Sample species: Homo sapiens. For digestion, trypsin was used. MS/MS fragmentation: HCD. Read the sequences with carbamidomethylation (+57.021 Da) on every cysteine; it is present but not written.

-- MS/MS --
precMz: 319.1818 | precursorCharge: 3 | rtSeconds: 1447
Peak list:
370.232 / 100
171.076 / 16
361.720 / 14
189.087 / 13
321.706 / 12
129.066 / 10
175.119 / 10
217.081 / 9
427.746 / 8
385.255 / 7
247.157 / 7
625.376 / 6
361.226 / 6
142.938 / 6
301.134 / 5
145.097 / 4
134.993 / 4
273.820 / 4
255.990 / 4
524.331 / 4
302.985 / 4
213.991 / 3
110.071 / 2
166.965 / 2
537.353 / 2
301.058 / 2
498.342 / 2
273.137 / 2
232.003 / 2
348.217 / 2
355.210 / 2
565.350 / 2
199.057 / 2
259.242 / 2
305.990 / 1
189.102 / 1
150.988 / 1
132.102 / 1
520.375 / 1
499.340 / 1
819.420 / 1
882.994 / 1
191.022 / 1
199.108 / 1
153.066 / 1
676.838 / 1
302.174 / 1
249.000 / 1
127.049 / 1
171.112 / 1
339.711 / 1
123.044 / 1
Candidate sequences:
  TDPTRPIR, secure
Mods: none; Bond coverage: 5 of 7; Species: Homo sapiens; Observed mass: 954.524 Da
Fragment ions: 171.112 -> internal-PT-CO, 175.119 -> y1, 189.087 -> a2, 199.108 -> internal-PT, 217.081 -> b2, 247.157 -> y6³⁺, 321.706 -> y5²⁺, 355.210 -> internal-PTR, 361.226 -> y6-H2O²⁺, 361.720 -> y6-NH3²⁺, 370.232 -> y6²⁺, 385.255 -> y3, 427.746 -> y7²⁺, 524.331 -> y4-NH3, 625.376 -> y5-NH3